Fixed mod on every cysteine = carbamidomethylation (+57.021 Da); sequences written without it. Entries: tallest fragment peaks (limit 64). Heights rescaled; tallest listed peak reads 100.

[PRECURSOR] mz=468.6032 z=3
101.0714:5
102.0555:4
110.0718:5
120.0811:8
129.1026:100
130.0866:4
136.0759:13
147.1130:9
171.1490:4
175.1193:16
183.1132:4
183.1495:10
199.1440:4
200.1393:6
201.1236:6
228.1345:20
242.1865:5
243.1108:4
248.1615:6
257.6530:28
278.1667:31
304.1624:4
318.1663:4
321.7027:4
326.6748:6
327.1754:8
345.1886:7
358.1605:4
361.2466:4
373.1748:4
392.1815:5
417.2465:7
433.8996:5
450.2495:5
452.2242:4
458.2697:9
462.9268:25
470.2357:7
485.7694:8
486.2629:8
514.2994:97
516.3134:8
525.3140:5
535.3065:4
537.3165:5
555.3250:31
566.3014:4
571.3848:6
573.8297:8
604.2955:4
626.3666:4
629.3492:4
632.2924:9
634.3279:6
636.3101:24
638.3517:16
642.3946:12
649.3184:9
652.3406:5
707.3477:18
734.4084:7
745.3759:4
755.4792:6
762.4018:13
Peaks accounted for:
  175.12 y1 +R
  304.16 y2 +Q[Deamidated]
  417.25 y3 +I
  514.30 y4 +P
  257.65 y4++
  642.39 y5 +K
  321.70 y5++
  755.48 y6 +L
  516.31 y8++ +LY
  573.83 y9++ +D
  638.35 y10++ +E
  373.17 b3 +KED
  649.32 b5 +LY
  762.40 b6 +L
  629.35 y10-H2O++
  632.29 b5-NH3
  745.38 b6-NH3
  485.77 b8-NH3++
  734.41 a6
  462.93 precursor-NH3+++
  242.19 internal LK
  358.16 internal EDL
  392.18 internal DLY
  102.06 imm(E)
  136.08 imm(Y)
Best hit: KEDLYLKPIQ[Deamidated]R (0.99)
Formula: C64H106N16O19
Calculated mass: 1402.7820 Da
Precursor error: +4.1 ppm
From protein: Elongation factor 2 (EEF2, P13639)
Protein positions: 439-449
Observed mass: 1402.788 Da
Order taken from the database: L4-Y5

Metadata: Species: Homo sapiens. Conditions of this sample: material: glioblastoma cell line cells. Fragmentation by HCD.